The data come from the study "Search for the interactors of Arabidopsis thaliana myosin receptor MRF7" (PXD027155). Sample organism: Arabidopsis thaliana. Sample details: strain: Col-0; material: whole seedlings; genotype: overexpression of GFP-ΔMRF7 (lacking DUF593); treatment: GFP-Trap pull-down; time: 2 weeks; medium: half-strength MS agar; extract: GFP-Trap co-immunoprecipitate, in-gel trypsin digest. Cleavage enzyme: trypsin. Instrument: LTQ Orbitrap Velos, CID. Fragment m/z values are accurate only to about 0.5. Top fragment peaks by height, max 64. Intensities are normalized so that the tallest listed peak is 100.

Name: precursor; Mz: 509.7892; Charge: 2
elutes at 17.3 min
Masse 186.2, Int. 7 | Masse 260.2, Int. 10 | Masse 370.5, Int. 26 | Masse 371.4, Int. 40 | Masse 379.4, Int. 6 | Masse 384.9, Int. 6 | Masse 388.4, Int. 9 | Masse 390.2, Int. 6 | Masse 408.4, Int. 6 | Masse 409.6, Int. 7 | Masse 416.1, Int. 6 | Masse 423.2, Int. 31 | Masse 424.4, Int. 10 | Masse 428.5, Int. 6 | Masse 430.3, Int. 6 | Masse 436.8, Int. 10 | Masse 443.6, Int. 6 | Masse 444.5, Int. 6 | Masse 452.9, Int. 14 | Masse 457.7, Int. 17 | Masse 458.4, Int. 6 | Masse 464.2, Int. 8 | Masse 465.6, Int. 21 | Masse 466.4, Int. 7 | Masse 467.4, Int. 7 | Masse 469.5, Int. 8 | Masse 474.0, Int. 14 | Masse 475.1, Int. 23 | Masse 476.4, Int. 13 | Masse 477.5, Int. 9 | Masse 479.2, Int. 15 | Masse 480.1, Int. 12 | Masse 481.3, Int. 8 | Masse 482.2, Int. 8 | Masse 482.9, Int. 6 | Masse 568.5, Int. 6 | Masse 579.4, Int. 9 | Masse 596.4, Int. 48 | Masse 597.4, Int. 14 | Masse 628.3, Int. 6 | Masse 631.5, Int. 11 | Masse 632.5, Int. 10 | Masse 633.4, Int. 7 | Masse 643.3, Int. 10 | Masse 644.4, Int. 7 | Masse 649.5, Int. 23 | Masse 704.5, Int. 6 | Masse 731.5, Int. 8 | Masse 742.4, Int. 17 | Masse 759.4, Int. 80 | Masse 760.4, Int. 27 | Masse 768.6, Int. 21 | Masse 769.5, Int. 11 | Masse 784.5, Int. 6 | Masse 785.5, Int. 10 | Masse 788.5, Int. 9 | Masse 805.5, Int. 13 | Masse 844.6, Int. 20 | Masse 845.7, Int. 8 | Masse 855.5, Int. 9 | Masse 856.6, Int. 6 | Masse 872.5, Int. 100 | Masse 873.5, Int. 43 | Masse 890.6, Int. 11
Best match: NVRPEYLK (confidence 0.99)
Monoisotopic mass: 1017.5607 Da | Precursor error: +3.1 ppm | Matched intensity: 51% | Neutral mass: 1017.564 Da | Order taken from the database: none
Explained peaks:
186.2 → a2
260.2 → y2
423.2 → y3
424.4 → y3 M+1
452.9 → y7²⁺
467.4 → b4
568.5 → a5
579.4 → b5-NH3
596.4 → b5
597.4 → b5 M+1
649.5 → y5
742.4 → b6-NH3
759.4 → b6
760.4 → b6 M+1
788.5 → y6-NH3
805.5 → y6
855.5 → b7-NH3
856.6 → b7-NH3 M+1
872.5 → b7
873.5 → b7 M+1